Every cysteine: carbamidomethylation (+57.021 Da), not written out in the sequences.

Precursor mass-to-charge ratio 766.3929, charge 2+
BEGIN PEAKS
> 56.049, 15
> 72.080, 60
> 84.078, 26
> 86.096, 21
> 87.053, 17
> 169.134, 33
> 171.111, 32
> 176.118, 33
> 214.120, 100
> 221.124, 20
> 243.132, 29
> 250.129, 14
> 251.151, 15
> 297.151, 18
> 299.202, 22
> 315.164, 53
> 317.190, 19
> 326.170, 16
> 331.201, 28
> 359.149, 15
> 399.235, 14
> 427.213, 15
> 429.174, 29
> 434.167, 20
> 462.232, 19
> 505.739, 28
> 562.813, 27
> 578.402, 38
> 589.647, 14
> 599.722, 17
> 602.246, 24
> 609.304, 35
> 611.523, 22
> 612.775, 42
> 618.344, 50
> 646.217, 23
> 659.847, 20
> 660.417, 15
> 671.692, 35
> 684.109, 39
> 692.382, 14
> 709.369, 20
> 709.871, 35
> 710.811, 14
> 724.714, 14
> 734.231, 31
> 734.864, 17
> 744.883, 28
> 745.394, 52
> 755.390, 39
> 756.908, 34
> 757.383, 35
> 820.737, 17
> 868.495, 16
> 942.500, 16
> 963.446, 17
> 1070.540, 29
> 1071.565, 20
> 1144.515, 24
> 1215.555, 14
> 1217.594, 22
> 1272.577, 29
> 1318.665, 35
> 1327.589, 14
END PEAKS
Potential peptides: {"[Carbamyl]-AVTFSDLHTEAGLK": 0.70, "anything else": 0.30}
Measured neutral mass: 1530.771 Da
Fragment matches: immonium V 72.08, immonium L/I 86.10, b(2) 214.12, b(3)-H2O 297.15, b(3) 315.16, b(4) 462.23, y(11)(2+) 609.30, y(6) 618.34, y(12)(2+) 659.85, y(13)(2+) 709.37, y(7) 755.39, precursor-H2O(2+) 757.38, y(8) 868.50, y(10) 1070.54, b(10) 1144.52, b(11) 1215.56, y(11) 1217.59, b(12) 1272.58, y(12) 1318.67

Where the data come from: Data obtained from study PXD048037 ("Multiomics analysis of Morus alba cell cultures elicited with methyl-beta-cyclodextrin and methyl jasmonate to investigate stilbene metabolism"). Organism: Morus alba. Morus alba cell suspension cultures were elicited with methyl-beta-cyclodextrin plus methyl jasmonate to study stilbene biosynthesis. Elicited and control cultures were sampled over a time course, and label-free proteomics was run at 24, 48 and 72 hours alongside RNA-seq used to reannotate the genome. The sample: material: suspension culture cells; extract: total protein, phenol extraction, tryptic digest. The digestion used trypsin. MS instrument: 6550 iFunnel Q-TOF LC/MS | fragmentation: CID.